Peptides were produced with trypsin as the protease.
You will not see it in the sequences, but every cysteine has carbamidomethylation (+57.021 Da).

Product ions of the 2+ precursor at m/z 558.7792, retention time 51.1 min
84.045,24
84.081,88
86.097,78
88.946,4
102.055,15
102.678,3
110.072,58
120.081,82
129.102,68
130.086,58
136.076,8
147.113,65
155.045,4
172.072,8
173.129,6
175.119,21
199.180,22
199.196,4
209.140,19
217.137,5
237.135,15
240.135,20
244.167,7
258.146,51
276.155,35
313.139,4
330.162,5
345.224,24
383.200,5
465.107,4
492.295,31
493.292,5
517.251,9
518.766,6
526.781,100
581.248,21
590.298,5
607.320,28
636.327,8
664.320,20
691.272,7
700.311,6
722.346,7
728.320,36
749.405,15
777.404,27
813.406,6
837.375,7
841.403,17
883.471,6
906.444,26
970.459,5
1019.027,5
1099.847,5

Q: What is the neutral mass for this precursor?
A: From (m/z − 1.00728) × 2 we get 1115.544 Da.

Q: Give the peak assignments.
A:
  147.113 y1+
  276.155 y2+
  813.406 y6+
  581.248 b4+
  728.320 b5+
  841.403 b6+
  970.459 b7+
  129.102 y1-H2O+
  130.086 y1-NH3+
  258.146 y2-H2O+
  517.251 b4-CH4SO+
  664.320 b5-CH4SO+
  777.404 b6-CH4SO+
  906.444 b7-CH4SO+
  526.781 parent-CH4SO++
  84.045 imm. E-H2O
  84.081 imm. K-NH3
  86.097 imm. L/I
  102.055 imm. E
  120.081 imm. F
  136.076 imm. Y

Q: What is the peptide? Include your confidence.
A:
* RM(ox)YNFLEK [99%]

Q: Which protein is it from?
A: Large ribosomal subunit protein uL5 (rplE, P56033, Helicobacter pylori), residues 95 to 102.

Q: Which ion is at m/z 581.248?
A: Ion: b4+. m/z: 581.248. Corresponds to the first 4 residues (RMYN), charge 1+.